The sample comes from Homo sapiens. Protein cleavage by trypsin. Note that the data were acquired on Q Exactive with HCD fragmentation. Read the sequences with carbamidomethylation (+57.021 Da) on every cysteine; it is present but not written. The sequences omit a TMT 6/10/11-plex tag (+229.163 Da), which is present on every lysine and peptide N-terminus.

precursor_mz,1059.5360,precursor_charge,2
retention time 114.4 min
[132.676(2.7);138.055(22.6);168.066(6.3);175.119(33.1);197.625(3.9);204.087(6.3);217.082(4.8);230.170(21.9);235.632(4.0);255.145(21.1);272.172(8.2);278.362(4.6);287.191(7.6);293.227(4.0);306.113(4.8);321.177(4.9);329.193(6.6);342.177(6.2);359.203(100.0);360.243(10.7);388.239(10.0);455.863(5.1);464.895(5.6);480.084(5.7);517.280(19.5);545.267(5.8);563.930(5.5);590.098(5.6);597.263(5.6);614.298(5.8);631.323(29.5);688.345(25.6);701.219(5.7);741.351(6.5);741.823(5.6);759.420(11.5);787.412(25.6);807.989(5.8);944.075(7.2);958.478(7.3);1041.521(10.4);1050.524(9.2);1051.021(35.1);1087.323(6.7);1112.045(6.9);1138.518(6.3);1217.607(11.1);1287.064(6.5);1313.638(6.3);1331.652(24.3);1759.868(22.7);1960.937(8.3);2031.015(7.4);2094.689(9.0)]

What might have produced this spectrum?
  GTENGVNGTLTSNVADSPR | 99%

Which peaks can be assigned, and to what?
175.119 = y1, 230.170 = intact tag, 255.145 = y2-NH3, 272.172 = y2, 287.191 = b1, 342.177 = y3-NH3, 359.203 = y3, 360.243 = a2, 388.239 = b2, 517.280 = b3, 545.267 = y5, 614.298 = b4-NH3, 631.323 = b4, 688.345 = b5, 741.351 = y7-NH3, 759.420 = a6, 787.412 = b6, 958.478 = b8, 1041.521 = b9-H2O, 1050.524 = parent-H2O++, 1051.021 = parent-NH3++, 1217.607 = y12, 1313.638 = y13-H2O, 1331.652 = y13, 1759.868 = b16

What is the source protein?
Translocating chain-associated membrane protein 1 (TRAM1, Q15629), residues 349 to 367.

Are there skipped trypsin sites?
No site was missed.

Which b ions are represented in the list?
b1, b2, b3, b4, b5, b6, b8 and b16.

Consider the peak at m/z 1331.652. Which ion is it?
The ion observed at m/z 1331.652 is y13. It represents the last 13 residues (NGTLTSNVADSPR), charge 1+.